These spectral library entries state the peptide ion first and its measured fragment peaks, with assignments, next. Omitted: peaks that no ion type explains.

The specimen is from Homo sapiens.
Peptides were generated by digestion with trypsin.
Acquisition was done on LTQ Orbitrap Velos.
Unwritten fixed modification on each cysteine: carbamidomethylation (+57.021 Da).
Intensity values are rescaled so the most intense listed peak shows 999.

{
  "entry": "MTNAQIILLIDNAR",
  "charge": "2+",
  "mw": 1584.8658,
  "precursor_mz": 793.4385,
  "peak_list": {"927.561": [999, "y8"], "360.198": [855, "y3"], "814.478": [662, "y7"], "1040.647": [626, "y9"], "701.392": [489, "y6"], "588.309": [382, "y5"], "1168.710": [370, "y10"], "175.119": [300, "y1"], "418.174": [271, "b4"], "227.175": [265, "internal-II"], "314.146": [241, "internal-NAQ"], "347.137": [227, "b3"], "329.126": [220, "b3-H2O"], "475.226": [207, "y4"], "216.097": [202, "internal-TN"], "186.086": [194, "internal-NA"], "158.092": [178, "y1-NH3"], "233.095": [176, "b2"], "287.134": [159, "internal-TNA"], "215.084": [149, "b2-H2O"], "340.258": [143, "internal-IIL"], "199.179": [141, "internal-II-CO"], "200.101": [138, "internal-AQ"], "1151.677": [138, "y10-NH3"], "1239.744": [121, "y11"], "242.148": [74, "internal-QI"], "205.100": [71, "a2"], "415.191": [69, "internal-TNAQ"], "343.169": [64, "y3-NH3"], "546.233": [57, "b5"], "390.179": [51, "a4"], "529.204": [47, "b5-NH3"], "400.166": [41, "b4-H2O"], "427.227": [41, "internal-NAQI"], "458.199": [40, "y4-NH3"], "269.125": [36, "internal-TNA-H2O"]}
}
Posterior probability: 99%

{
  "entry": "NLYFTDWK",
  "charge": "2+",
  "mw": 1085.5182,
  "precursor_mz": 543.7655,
  "peak_list": {"200.139": [999, "a2"], "86.097": [932, "L/I immonium"], "136.075": [456, "Y immonium"], "333.191": [422, "y2"], "120.081": [300, "F immonium"], "159.091": [296, "W immonium"], "88.040": [189, "D immonium"], "147.112": [180, "y1"], "283.144": [175, "internal-YF-CO"], "84.081": [157, "K-NH3 immonium"], "228.134": [151, "b2"], "130.086": [116, "y1-NH3"], "696.333": [112, "y5"], "549.268": [112, "y4"], "311.139": [96, "internal-YF"], "129.102": [95, "y1-H2O"], "448.217": [90, "y3"], "316.166": [81, "y2-NH3"], "87.056": [80, "a1"], "364.150": [78, "internal-FTD"], "859.396": [73, "y6"], "346.140": [66, "internal-FTD-H2O"], "249.122": [36, "internal-FT"], "315.181": [36, "y2-H2O"], "391.196": [35, "b3"], "221.128": [20, "internal-FT-CO"], "527.213": [19, "internal-YFTD"], "412.187": [18, "internal-YFT"], "531.257": [15, "y4-H2O"], "211.108": [15, "b2-NH3"]}
}
Posterior probability: 99%